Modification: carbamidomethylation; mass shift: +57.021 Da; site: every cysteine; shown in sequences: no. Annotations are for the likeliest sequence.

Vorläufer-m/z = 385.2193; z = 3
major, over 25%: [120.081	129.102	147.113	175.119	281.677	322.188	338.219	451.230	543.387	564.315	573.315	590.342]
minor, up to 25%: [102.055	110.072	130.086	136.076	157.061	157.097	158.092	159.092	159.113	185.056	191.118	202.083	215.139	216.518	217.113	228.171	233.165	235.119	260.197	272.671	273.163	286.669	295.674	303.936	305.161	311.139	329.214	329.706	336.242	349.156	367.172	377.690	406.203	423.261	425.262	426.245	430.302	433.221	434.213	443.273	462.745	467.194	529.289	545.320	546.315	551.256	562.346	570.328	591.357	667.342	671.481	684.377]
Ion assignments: 175.119 y(1)+ +R, 322.188 y(2)+ +F, 451.230 y(3)+ +E, 564.315 y(4)+ +I, 443.273 b(4)+, 590.342 b(5)+ +F, 295.674 b(5)++, 158.092 y(1)-NH3+, 305.161 y(2)-NH3+, 433.221 y(3)-H2O+, 217.113 y(3)-H2O++, 425.262 b(4)-H2O+, 426.245 b(4)-NH3+, 573.315 b(5)-NH3+, 286.669 b(5)-H2O++, 562.346 a(5)+, 102.055 imm. E, 120.081 imm. F
Sequence: KRGTFIEFR
Probability: 0.90
Alternative assignments: -
Modifications: none
Monoisotopic mass: 1152.6404 Da
Bond coverage: 5 of 8
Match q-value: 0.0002
Neutral mass: 1152.636 Da

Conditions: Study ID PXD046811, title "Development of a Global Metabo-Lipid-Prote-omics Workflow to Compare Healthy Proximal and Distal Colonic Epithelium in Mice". Source species: Mus musculus. The peptides come from proteins digested with trypsin. Fragmentation by HCD; spectra measured on Q Exactive HF-X.